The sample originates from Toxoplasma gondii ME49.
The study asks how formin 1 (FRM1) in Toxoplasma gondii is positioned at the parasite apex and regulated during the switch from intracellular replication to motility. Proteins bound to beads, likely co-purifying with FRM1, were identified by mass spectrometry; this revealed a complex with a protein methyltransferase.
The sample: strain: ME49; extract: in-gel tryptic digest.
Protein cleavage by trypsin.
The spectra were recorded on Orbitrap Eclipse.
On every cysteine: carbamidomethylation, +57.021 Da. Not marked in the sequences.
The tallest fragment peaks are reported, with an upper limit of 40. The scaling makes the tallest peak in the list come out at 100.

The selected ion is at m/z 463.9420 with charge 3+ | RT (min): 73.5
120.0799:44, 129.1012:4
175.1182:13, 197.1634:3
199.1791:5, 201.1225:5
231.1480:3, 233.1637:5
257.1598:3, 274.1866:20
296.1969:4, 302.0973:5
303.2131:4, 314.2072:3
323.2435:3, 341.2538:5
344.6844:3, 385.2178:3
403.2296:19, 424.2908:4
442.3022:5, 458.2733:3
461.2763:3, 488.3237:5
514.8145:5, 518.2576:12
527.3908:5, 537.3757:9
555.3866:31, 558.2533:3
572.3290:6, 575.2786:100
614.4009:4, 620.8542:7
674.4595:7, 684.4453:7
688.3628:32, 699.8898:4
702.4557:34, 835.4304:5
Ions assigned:
* 120.08 = imm F
* 175.12 = y1
* 201.12 = internal VT
* 257.16 = y2-NH3
* 274.19 = y2
* 296.20 = internal LVT-H2O
* 302.10 = internal GDE
* 314.21 = internal LVT
* 323.24 = b3-H2O
* 341.25 = b3
* 344.68 = y6²⁺
* 385.22 = y3-H2O
* 403.23 = y3
* 424.29 = b4-H2O
* 442.30 = b4
* 461.28 = internal VTLF
* 518.26 = y4
* 527.39 = a5
* 537.38 = b5-H2O
* 555.39 = b5
* 558.25 = y5-NH3
* 575.28 = y5
* 674.46 = a6
* 684.45 = b6-H2O
* 688.36 = y6
* 702.46 = b6
* 835.43 = y7
Proposed peptide: KLVTLFLGDEVR (prob. 0.99)
Molecular formula: C64H108N16O18; Mass error: +1.0 ppm; Intensity explained: 87%; Backbone bonds with an ion: 9 of 11; Organism: Toxoplasma gondii; Observed mass: 1388.804 Da; Order not shown by the fragments: K1-V3